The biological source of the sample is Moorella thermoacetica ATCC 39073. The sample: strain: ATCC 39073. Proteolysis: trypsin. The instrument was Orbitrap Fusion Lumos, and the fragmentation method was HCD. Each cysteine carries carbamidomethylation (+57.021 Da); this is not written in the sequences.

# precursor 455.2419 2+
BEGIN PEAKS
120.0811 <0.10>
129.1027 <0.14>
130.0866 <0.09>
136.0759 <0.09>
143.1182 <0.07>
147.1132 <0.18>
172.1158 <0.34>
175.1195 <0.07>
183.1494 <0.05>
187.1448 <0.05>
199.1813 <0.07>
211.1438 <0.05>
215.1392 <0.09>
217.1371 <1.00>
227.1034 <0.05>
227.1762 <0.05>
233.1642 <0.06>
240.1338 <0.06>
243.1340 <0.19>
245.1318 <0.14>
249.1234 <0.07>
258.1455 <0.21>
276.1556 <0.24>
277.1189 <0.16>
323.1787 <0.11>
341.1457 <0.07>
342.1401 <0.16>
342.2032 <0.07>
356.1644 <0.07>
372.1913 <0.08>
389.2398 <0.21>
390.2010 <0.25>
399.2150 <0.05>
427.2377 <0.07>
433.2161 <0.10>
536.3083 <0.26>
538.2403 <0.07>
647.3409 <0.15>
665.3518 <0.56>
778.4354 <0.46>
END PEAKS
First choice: MLEFLEK [very strong, 99%]
Mods: none
Molecular formula: C42H68N8O12S
Calculated mass: 908.4677 Da
Precursor mass error: +1.7 ppm
Matched intensity: 73%
Bond coverage: 6 of 6
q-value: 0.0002
Ion assignments:
immonium F: 120.0811
y1-H2O: 129.1027
y1-NH3: 130.0866
y1: 147.1132
LE-CO internal: 215.1392
a2: 217.1371
LE internal: 243.1340
b2: 245.1318
EF-CO internal: 249.1234
y2-H2O: 258.1455
y2: 276.1556
EF internal: 277.1189
b3-H2O: 356.1644
LEF-H2O internal: 372.1913
y3: 389.2398
LEF internal: 390.2010
y4: 536.3083
y5-H2O: 647.3409
y5: 665.3518
y6: 778.4354